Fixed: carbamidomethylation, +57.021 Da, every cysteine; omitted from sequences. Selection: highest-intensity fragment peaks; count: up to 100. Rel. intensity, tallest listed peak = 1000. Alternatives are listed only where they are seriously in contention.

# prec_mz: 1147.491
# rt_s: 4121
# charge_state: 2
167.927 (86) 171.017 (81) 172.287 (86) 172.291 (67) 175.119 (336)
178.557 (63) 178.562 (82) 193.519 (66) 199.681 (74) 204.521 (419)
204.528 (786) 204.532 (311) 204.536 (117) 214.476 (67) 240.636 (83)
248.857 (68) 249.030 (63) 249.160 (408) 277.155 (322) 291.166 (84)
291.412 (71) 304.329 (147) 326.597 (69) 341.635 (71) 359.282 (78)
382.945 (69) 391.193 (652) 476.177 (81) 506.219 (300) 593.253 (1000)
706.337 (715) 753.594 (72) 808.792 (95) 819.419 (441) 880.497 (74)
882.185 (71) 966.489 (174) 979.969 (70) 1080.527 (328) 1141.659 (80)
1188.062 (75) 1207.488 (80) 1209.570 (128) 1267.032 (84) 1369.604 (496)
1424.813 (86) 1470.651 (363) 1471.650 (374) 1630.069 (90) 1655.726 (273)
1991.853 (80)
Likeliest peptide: IYSDCGQTCENFLLSDSER
Match confidence: 0.99
Other contenders: none close
Chemical formula: C94H144N26O37S2
Bonds covered: 13 of 18
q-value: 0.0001
Precursor neutral mass: 2292.967 Da
Residues whose order the peaks leave open: I1-Y2, S3-C5, G6-Q7, S17-E18
Peak identities: y5 = 593.253, y6 = 706.337, y3 = 391.193, y11 = 1369.604, y7 = 819.419, a2 = 249.160, y12 M+1 = 1471.650, y12 = 1470.651, y1 = 175.119, y9 = 1080.527, b2 = 277.155, y4 = 506.219, y14 = 1655.726, y8 = 966.489, y10 = 1209.570

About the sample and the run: The digest was prepared with trypsin. Data were collected on Q Exactive.